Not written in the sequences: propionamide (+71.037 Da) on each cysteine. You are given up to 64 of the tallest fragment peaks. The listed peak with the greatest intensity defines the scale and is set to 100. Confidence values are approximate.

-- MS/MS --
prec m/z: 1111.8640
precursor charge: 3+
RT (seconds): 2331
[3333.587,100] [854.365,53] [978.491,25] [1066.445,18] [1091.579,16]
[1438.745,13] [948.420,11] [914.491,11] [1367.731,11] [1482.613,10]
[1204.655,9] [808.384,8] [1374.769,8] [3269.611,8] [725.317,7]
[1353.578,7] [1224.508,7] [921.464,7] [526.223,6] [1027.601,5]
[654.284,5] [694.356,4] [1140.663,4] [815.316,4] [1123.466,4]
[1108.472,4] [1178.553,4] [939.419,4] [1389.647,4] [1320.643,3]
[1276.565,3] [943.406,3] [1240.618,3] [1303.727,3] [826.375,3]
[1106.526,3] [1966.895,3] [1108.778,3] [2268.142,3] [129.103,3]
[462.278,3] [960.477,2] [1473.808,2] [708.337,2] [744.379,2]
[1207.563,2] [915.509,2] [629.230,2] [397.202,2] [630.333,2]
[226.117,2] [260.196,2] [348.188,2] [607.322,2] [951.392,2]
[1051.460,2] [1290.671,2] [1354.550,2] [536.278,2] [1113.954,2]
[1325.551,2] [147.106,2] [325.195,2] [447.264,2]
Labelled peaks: 3333.59 [precursor], 854.37 [b7], 978.49 [y9], 1066.45 [b9], 1091.58 [y10], 1438.75 [y13], 948.42 [b17++], 914.49 [y9-CH4SO], 1367.73 [y12], 1482.61 [b13], 1204.66 [y11], 808.38 [y7], 1374.77 [y13-CH4SO], 725.32 [b6], 1353.58 [b12], 1224.51 [b11], 921.46 [y8], 526.22 [b4], 654.28 [b5], 694.36 [y6], 1140.66 [y11-CH4SO], 1123.47 [b10], 1178.55 [b21++], 939.42 [b17-H2O++], 1320.64 [b24++], 1240.62 [y23++], 1303.73 [y12-CH4SO], 826.38 [a7], 1966.90 [b18], 2268.14 [y21], 129.10 [y1-H2O], 960.48 [y9-H2O], 260.20 [y2], 607.32 [y5], 536.28 [y4], 447.26 [internal-VAYL]
Call: [-17.0265]-QREEQAEPDGTEEADKVAYLLGLNSAEM[+15.9949]LK
Confidence: 0.99
Mods: cyclisation to pyroglutamate on the N-terminus and oxidation on M28
Chemical formula: C141H225N37O54S
Calculated mass: 3332.5718 Da
Intensity explained: 83%
Neutral mass: 3332.570 Da

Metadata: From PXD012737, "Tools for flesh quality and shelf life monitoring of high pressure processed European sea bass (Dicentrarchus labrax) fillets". Organism: Dicentrarchus labrax. Experimental condition: run type: pooled QC. Proteins were proteolysed with trypsin. The measurements were made on TripleTOF 5600.